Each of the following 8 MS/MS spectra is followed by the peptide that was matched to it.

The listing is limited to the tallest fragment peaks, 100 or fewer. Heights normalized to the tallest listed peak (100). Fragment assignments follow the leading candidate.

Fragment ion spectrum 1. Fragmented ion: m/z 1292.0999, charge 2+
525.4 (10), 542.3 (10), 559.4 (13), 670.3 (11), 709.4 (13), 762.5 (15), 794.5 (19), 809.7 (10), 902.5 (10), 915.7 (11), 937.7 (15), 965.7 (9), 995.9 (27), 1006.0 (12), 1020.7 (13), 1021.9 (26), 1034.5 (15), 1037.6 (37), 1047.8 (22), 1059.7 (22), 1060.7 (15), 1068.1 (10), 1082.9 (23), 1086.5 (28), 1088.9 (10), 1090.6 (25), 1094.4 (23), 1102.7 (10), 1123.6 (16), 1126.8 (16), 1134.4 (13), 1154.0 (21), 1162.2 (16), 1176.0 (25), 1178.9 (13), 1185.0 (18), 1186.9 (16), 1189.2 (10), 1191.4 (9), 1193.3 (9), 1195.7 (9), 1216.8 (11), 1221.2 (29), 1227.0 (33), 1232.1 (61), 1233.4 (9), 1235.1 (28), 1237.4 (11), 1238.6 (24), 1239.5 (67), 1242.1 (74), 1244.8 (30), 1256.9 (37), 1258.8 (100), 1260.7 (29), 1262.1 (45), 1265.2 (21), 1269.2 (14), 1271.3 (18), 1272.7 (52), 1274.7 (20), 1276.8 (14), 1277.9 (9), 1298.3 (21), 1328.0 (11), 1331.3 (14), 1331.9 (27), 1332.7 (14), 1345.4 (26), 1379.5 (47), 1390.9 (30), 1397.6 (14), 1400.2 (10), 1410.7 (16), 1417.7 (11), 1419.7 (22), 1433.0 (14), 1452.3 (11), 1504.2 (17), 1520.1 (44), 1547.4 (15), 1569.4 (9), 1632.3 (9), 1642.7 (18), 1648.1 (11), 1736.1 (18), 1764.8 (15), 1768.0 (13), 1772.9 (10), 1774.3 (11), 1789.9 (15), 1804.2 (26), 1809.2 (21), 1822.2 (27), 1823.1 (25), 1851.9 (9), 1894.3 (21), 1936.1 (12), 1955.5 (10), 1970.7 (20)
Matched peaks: 794.5 (y(7)) | 1037.6 (y(9) +QD) | 1185.0 (y(10) +F) | 1331.9 (y(11) +F) | 1433.0 (y(12) +T) | 1520.1 (y(13) +S) | 1648.1 (y(14) +Q) | 1822.2 (y(16) +SS) | 1178.9 (y(21)^2) | 762.5 (b(7)) | 1789.9 (b(16)) | 1020.7 (y(9)-NH3) | 1047.8 (b(10)-NH3) | 1823.1 (y(16) isotope)
Proposed sequence: NLVNSYASSQSTFFQDFGNAMVR, 0.90
Calculated monoisotopic mass: 2582.1860 Da; Mass error: -0.3 ppm; Stretches of unproven order: N1-L2, V3-A7, Q15-D16, F17-R23

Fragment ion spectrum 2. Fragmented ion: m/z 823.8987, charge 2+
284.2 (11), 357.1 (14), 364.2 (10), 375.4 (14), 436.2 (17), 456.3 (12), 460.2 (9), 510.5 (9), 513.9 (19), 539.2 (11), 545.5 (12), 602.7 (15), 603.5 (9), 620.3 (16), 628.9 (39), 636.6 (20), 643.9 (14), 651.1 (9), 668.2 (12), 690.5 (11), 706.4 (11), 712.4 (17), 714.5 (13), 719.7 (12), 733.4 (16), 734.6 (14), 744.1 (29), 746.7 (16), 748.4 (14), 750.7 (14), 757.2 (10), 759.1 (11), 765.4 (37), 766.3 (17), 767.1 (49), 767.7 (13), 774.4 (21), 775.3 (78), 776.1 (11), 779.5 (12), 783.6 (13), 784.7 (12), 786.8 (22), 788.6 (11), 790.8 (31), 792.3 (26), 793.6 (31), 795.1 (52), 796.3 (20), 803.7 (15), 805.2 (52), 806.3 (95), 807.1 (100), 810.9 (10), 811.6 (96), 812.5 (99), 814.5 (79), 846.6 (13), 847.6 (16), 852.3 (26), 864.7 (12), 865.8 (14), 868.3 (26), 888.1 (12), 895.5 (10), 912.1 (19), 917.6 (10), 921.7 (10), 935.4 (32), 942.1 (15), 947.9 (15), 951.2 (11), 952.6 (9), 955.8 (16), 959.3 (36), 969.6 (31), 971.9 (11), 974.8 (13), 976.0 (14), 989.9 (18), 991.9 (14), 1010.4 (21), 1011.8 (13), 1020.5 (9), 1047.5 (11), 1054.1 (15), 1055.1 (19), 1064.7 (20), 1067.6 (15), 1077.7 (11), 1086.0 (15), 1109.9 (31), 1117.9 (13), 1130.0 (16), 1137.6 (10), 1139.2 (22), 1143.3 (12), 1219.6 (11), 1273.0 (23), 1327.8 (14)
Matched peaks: 1010.4 (y(9)) | 1109.9 (y(10) +V) | 767.1 (y(13)^2 +PYY) | 357.1 (b(3)-H2O) | 620.3 (b(5)-NH3) | 733.4 (b(6)-H2O) | 814.5 (p-H2O^2)
Proposed sequence: NPYYVNLM(+15.99)LGGFDK, 0.90
Calculated monoisotopic mass: 1645.7810 Da; Mass error: +1.1 ppm; From protein: Proteasome subunit beta (SELMODRAFT_165201, D8QT24); Stretches of unproven order: P2-Y4, N6-K14

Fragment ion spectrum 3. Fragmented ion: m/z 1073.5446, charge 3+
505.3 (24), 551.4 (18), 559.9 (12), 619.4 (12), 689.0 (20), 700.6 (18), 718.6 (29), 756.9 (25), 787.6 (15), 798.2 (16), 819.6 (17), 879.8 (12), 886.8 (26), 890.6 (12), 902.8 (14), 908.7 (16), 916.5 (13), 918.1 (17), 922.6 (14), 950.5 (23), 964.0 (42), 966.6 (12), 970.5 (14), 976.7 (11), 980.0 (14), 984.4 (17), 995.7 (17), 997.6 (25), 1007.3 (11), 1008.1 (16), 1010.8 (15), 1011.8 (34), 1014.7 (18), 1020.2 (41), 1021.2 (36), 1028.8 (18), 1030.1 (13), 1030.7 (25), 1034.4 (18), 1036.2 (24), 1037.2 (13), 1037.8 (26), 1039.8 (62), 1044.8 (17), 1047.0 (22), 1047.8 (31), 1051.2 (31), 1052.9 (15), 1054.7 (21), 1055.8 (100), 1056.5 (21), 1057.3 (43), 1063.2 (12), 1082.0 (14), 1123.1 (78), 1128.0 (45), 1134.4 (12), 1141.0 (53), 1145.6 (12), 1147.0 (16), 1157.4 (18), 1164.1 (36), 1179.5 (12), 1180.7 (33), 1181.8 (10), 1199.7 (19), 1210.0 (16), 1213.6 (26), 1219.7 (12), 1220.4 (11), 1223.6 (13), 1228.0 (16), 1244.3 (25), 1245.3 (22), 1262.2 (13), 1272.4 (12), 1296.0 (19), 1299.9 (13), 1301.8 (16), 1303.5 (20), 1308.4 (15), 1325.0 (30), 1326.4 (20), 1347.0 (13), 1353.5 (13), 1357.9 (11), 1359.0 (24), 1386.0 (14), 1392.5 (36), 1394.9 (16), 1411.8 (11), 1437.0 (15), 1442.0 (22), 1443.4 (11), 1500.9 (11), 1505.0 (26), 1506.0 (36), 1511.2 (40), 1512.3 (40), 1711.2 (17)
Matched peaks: 718.6 (y(6)) | 1210.0 (y(10)) | 1325.0 (y(11) +D) | 1511.2 (y(13) +SV) | 1711.2 (y(15) +TV) | 964.0 (y(17)^2 +TN) | 1020.2 (y(18)^2 +I) | 1244.3 (y(22)^2) | 1359.0 (y(24)^2 +DN) | 1505.0 (y(26)^2 +YE) | 819.6 (b(7)) | 966.6 (b(8) +F) | 1180.7 (b(10) +DV) | 1394.9 (b(12) +IT) | 1299.9 (b(23)^2) | 700.6 (y(6)-H2O) | 1028.8 (y(9)-H2O) | 1181.8 (b(10) isotope) | 1512.3 (y(13) isotope)
Proposed sequence: LPYEDNSFDVITNTVSVDYLSKPIDVFK, 0.99
Calculated monoisotopic mass: 3217.6071 Da; Mass error: +1.5 ppm; Stretches of unproven order: L1-P2, Y3-E4, D5-N6, D9-V10, T14-V15, S16-V17, Y19-K22, I24-K28

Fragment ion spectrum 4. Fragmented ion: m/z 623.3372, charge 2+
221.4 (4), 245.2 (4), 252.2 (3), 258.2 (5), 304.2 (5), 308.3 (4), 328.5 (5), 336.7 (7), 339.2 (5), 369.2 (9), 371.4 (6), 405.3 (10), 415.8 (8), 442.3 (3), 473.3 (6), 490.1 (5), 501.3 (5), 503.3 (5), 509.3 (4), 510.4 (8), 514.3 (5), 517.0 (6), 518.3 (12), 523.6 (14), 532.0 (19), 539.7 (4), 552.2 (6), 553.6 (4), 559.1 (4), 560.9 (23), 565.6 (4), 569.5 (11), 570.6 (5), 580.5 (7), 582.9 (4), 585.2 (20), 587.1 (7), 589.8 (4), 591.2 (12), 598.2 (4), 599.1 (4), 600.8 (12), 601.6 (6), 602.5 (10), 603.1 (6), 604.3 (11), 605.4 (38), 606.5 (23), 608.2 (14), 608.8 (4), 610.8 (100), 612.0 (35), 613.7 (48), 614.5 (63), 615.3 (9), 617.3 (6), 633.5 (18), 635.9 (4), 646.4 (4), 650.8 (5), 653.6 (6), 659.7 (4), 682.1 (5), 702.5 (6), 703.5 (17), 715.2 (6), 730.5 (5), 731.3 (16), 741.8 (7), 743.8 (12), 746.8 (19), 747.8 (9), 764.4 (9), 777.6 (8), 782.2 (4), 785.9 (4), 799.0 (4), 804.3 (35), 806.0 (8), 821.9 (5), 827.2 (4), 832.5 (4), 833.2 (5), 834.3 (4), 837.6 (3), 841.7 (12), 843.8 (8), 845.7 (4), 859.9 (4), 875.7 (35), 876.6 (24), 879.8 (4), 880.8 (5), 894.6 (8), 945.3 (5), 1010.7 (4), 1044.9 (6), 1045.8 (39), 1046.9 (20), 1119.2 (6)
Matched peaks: 304.2 (y(2) +ER) | 405.3 (y(3) +T) | 518.3 (y(4) +L) | 633.5 (y(5) +D) | 746.8 (y(6) +L) | 875.7 (y(7) +E) | 1045.8 (y(9) +GL) | 523.6 (y(9)^2) | 258.2 (b(3) +SLG) | 371.4 (b(4) +L) | 613.7 (b(6) +EL) | 841.7 (b(8) +DL) | 614.5 (p-H2O^2) | 747.8 (y(6) isotope) | 876.6 (y(7) isotope) | 1046.9 (y(9) isotope)
Proposed sequence: SLGLELDLTER, 0.99
Calculated monoisotopic mass: 1244.6612 Da; Mass error: -1.1 ppm; Stretches of unproven order: S1-L2, E10-R11

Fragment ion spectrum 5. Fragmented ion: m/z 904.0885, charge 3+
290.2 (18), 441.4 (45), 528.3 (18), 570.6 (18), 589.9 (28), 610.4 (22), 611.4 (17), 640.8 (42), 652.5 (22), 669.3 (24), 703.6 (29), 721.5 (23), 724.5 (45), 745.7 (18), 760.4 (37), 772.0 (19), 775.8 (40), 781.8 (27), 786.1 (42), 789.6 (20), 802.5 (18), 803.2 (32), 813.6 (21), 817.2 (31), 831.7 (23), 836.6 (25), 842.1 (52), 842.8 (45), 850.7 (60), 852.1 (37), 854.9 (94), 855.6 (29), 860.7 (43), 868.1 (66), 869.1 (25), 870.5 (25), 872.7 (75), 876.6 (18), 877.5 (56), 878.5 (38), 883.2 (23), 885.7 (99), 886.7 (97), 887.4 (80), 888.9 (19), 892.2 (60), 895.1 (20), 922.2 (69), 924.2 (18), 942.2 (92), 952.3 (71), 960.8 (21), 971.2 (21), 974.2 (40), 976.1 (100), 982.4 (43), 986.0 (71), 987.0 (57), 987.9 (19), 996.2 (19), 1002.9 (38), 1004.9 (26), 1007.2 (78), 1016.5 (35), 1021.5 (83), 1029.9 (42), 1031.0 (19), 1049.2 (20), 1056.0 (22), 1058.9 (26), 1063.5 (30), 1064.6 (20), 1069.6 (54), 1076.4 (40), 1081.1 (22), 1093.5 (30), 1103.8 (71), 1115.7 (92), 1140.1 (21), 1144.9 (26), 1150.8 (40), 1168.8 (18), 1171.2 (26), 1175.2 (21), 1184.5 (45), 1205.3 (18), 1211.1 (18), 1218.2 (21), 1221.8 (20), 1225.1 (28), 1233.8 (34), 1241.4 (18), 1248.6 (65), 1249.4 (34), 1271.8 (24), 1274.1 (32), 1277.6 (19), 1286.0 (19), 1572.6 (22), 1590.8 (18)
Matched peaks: 441.4 (y(3) +FFK) | 870.5 (y(7)) | 1115.7 (y(9) +NM) | 1271.8 (y(11) +GV) | 745.7 (y(13)^2 +AM(+15.99)) | 960.8 (y(17)^2) | 996.2 (y(18)^2 +A) | 1069.6 (y(19)^2 +F) | 1184.5 (y(21)^2 +DN) | 1248.6 (y(22)^2 +E) | 855.6 (b(16)^2) | 772.0 (y(14)-H2O^2) | 895.1 (y(16)-H2O^2) | 1175.2 (y(21)-H2O^2) | 789.6 (b(15)-H2O^2)
Proposed sequence: DVEDNFAIVFAAM(+15.99)GVNMETAQFFK, 0.95
Calculated monoisotopic mass: 2709.2455 Da; Mass error: -0.7 ppm; Stretches of unproven order: D1-V2, D4-N5, I8-A11, A12-M13, G14-V15, E18-Q21, F22-K24

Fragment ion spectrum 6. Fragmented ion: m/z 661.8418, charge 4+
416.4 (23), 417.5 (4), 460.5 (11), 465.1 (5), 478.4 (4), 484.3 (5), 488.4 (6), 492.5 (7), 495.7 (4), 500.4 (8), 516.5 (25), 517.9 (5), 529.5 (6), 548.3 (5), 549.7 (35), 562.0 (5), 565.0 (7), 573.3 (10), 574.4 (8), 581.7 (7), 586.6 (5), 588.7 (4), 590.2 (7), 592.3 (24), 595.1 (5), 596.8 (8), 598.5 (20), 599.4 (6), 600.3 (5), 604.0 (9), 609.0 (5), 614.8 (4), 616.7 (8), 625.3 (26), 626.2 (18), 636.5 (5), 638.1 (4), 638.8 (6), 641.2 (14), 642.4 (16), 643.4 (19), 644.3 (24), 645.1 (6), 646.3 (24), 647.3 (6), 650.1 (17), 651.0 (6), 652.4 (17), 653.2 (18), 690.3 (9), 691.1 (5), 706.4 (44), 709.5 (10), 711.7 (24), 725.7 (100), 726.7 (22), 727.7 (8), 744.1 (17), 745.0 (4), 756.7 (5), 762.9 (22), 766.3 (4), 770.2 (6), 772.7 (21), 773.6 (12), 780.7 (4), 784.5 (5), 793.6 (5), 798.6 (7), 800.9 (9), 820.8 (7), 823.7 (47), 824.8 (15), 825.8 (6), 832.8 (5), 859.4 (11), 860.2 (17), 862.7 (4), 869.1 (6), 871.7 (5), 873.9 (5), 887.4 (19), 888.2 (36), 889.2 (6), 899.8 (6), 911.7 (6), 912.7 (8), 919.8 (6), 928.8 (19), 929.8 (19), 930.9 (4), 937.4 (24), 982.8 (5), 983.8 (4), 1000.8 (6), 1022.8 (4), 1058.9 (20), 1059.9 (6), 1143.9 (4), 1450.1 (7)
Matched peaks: 416.4 (y(4)) | 529.5 (y(5) +L) | 772.7 (y(7) +NE) | 871.7 (y(8) +V) | 928.8 (y(9) +G) | 598.5 (y(12)^2 +PVA) | 793.6 (b(8)) | 690.3 (b(15)^2) | 725.7 (b(16)^2 +A) | 823.7 (b(18)^2 +PV) | 549.7 (b(18)^3) | 859.4 (b(19)^2 +A) | 573.3 (b(19)^3) | 887.4 (b(20)^2 +G) | 592.3 (b(20)^3) | 937.4 (b(21)^2 +V) | 706.4 (b(23)^3 +NE) | 744.1 (b(24)^3 +L) | 1143.9 (b(25)^2 +G) | 800.9 (b(26)^3 +L) | 911.7 (y(9)-NH3) | 982.8 (y(10)-NH3) | 417.5 (y(4) isotope) | 773.6 (y(7) isotope) | 983.8 (y(10)-NH3 isotope)
Proposed sequence: DTTGHGSHVSSIAAGAPVAGVNELGLAR, 0.99
Calculated monoisotopic mass: 2643.3365 Da; Mass error: +0.6 ppm; Stretches of unproven order: D1-H8, V9-G15, P17-V18, N22-E23, A27-R28

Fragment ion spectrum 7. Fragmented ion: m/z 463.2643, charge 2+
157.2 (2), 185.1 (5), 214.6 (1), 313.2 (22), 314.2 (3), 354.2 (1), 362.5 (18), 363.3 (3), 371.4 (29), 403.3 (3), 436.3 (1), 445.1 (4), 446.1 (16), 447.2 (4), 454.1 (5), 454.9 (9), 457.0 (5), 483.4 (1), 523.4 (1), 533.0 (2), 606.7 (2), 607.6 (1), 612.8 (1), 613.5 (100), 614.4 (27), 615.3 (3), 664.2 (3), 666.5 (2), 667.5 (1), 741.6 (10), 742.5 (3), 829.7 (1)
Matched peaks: 403.3 (y(3) +NNR) | 613.5 (y(5) +PL) | 741.6 (y(6) +Q) | 371.4 (y(6)^2) | 185.1 (b(2) +AL) | 313.2 (b(3) +Q) | 523.4 (b(5) +PL) | 614.4 (y(5) isotope) | 742.5 (y(6) isotope)
Proposed sequence: ALQPLNNR, 0.90
Calculated monoisotopic mass: 924.5141 Da; Mass error: -0.1 ppm; Stretches of unproven order: A1-L2, P4-L5, N6-R8

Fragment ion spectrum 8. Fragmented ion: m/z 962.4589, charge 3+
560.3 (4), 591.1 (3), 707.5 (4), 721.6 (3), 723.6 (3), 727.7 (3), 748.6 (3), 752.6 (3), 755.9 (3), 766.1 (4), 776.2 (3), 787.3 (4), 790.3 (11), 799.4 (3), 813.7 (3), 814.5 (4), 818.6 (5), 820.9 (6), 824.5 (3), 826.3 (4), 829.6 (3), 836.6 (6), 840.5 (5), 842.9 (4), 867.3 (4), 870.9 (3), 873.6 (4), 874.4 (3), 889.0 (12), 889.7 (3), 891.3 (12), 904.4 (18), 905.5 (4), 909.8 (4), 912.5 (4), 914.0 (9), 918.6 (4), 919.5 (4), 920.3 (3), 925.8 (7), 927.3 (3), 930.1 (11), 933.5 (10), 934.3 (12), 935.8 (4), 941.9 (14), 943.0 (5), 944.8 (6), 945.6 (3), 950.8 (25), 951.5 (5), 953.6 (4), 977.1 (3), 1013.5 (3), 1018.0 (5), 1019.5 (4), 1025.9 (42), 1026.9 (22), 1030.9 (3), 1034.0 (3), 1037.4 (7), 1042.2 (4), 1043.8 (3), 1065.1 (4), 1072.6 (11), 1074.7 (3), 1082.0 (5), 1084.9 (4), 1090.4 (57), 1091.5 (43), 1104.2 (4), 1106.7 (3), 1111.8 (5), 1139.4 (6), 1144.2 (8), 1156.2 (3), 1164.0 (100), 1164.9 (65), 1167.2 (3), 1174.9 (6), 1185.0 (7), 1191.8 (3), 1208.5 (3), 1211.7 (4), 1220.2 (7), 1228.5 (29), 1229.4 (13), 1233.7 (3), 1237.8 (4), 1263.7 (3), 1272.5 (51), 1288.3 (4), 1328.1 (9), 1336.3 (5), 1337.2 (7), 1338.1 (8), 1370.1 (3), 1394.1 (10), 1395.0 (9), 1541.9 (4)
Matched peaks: 790.3 (y(15)^2) | 1025.9 (y(19)^2) | 1090.4 (y(20)^2 +E) | 1164.0 (y(21)^2 +F) | 1228.5 (y(22)^2 +E) | 891.3 (y(24)^3 +ES) | 1394.1 (y(25)^2 +D) | 1208.5 (b(10)) | 941.9 (b(16)^2) | 904.4 (y(9) or y(17)^2)
Proposed sequence: VDESEFEENEVYAIDIVTSTGEGKPK, 0.90
Calculated monoisotopic mass: 2884.3502 Da; Mass error: +1.6 ppm; Stretches of unproven order: E3-S4, E8-E10, Y12-I16, V17-K26

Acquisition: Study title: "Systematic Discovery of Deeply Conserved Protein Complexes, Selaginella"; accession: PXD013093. The sample originates from Selaginella moellendorffii. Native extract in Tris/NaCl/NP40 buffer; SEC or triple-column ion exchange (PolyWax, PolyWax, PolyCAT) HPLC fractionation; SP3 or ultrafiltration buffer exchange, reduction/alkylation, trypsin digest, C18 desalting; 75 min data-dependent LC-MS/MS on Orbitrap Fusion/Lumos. Sample details: run type: fraction series; material: green tissue; extract: native protein extract, size exclusion chromatography; fraction: SEC fraction 40. The proteins were cleaved with trypsin. The spectra were recorded on Orbitrap Fusion Lumos. Fragments were measured at unit resolution, so match them within 0.5 m/z.